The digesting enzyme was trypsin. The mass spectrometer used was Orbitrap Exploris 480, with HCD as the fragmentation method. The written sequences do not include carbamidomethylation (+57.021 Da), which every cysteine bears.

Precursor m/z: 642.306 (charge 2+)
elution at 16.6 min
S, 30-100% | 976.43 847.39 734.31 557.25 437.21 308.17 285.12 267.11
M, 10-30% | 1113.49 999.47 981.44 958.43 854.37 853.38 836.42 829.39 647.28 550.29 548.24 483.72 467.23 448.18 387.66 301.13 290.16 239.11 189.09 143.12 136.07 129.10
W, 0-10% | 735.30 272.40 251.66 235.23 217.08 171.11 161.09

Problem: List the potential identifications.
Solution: AVHELSAQYHE
Certainty: very strong, 99%

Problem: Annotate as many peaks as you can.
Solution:
* 285.12 = y2
* 448.18 = y3
* 647.28 = y5
* 734.31 = y6
* 847.39 = y7
* 976.43 = y8
* 1113.49 = y9
* 557.25 = y9++
* 171.11 = b2
* 308.17 = b3
* 437.21 = b4
* 550.29 = b5
* 836.42 = b8
* 999.47 = b9
* 267.11 = y2-H2O
* 829.39 = y7-H2O
* 958.43 = y8-H2O
* 548.24 = y9-H2O++
* 290.16 = b3-H2O
* 143.12 = a2
* 136.07 = immonium Y

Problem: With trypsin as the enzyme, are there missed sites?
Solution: No missed sites.

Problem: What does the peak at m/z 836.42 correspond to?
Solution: Peak at m/z 836.42, assigned b8: the first 8 residues (AVHELSAQ), charge 1+.

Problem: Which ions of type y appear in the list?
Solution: y2, y3, y5, y6, y7, y8 and y9.

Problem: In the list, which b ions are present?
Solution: b2, b3, b4, b5, b8 and b9.